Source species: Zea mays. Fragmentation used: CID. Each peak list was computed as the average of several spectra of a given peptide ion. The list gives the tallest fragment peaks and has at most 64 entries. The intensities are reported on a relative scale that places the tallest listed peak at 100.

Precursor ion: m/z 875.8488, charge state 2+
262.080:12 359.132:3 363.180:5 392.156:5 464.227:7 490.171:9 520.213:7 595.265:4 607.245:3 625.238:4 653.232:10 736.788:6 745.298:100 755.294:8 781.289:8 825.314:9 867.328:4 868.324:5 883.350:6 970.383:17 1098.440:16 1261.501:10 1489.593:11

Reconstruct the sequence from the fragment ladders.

Taking the precursor at m/z 875.8488 with its charge of 2+, we get a neutral mass of 1749.683 Da.

Take water plus a proton (19.018) as the start and read the y series from the C-terminus:
y? 363.180: +344.162 = a gap, left open
y? 464.227: +101.047 = T
y? 595.265: +131.038 = M
y? 755.294: +160.029 = a mass that would fit C + G
y? 883.350: +128.056 = Q
y? 970.383: +87.033 = S
y? 1098.440: +128.057 = Q
y? 1261.501: +163.061 = Y
y? 1489.593: +228.092 = a mass that would fit D + L/I, or E + V, or M + P, or N + N
Taking the last y ion from MH+ leaves 261.10 = a mass that would fit F + N, or M(+15.99) + N

b ions in order from the N-terminus, measured from a proton (1.007):
b2 262.080: +261.073 = a mass that would fit M(+15.99) + N
b3 359.132: +97.052 = P
b4 490.171: +131.039 = M
b5 653.232: +163.061 = Y
b6 781.289: +128.057 = Q
b7 868.324: +87.035 = S

Reading, N- to C-terminus: {261.073}PMYQSQ{160.029}MT{344.162} (unresolved stretches are given as masses).

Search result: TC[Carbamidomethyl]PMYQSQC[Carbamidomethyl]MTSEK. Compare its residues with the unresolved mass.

The gap of 261.073 is TC[Carbamidomethyl], calculated 261.078.
The gap of 160.029 is C[Carbamidomethyl], calculated 160.031.
The gap of 344.162 is SEK, calculated 344.170.
The whole peptide comes to 1749.683 Da, against 1749.683 measured.

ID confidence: 0.99
Peak annotations: 745.298 y(12)^2, 970.383 y(8), 1098.440 y(9), 262.080 b(2), 1489.593 y(12), 653.232 b(5), 1261.501 y(10), 490.171 b(4), 825.314 y(13)^2, 781.289 b(6), 755.294 y(6), 520.213 internal-PMYQ, 464.227 y(4), 883.350 y(7), 736.788 y(12)-NH3^2, 868.324 b(7), 363.180 y(3), 392.156 internal-PMY, 595.265 y(5), 867.328 p-NH3^2, 625.238 a(5), 607.245 internal-PMYQS, 359.132 b(3)